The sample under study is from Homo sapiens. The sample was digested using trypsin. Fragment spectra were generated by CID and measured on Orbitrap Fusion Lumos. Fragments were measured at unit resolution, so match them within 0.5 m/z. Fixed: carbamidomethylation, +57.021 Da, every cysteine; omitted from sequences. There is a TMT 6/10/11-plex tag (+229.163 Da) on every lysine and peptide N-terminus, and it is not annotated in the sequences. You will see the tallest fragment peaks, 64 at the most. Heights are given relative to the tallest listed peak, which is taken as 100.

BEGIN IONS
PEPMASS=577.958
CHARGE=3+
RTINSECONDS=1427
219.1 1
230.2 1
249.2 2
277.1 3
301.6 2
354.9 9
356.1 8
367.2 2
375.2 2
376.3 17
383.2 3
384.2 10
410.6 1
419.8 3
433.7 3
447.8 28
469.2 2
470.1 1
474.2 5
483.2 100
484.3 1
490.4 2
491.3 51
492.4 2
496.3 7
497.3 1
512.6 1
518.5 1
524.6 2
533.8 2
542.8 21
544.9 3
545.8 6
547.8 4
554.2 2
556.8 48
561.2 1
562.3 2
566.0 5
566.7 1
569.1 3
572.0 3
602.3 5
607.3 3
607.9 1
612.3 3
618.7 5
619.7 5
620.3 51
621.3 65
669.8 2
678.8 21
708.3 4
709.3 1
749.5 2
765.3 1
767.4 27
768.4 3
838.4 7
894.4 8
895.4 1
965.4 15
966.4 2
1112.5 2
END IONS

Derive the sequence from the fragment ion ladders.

Precursor (3+) at m/z 577.958: neutral mass 1730.852 Da.

y ladder as read from the C-terminus, with water plus a proton (19.018) as the base:
y1 376.3: +357.3 = K(+229.16)
y2 491.3: +115.0 = D
y3 620.3: +129.0 = E
y4 767.4: +147.1 = F
y5 838.4: +71.0 = A
From the last y ion to the whole peptide (MH+): 893.5 = a stretch that the mass alone does not identify

b-ion series, N-terminus onward, starting at 1.007 (a proton):
b1 367.2: +366.2 = H with the terminal +229.16
b2 496.3: +129.1 = E
b4 708.3: +212.0 = a gap, perhaps D + P, or L/I + V
b(n) 894.4: +186.1 = a gap, perhaps W, or A + D, or E + G, or S + V
b(n) 965.4: +71.0 = A
b(n) 1112.5: +147.1 = F
The last b ion falls 601.3 short of MH+ minus water, which corresponds to a stretch that the mass alone does not identify

Together the steps give HE<212.0><186.1>AFEDK, with each open stretch written as its mass.

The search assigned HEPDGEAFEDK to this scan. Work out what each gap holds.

- PD: calculated 212.080, observed 212.0
- GE: calculated 186.064, observed 186.1
The peptide's calculated mass is 1730.852 Da.

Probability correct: 0.99
Explained peaks:
354.9 b4²⁺
367.2 b1
376.3 y1
383.2 b5²⁺
384.2 y4²⁺
419.8 y5²⁺
447.8 b6²⁺
483.2 b7²⁺
491.3 y2
492.4 y2+i
496.3 b2
497.3 b2+i
547.8 b8-H2O²⁺
556.8 b8²⁺
572.0 parent-H2O³⁺
602.3 y3-H2O
612.3 b9-H2O²⁺
620.3 y3
621.3 b9²⁺
678.8 b10²⁺
708.3 b4
709.3 b4+i
767.4 y4
768.4 y4+i
838.4 y5
894.4 b6
895.4 b6+i
965.4 b7
966.4 b7+i
1112.5 b8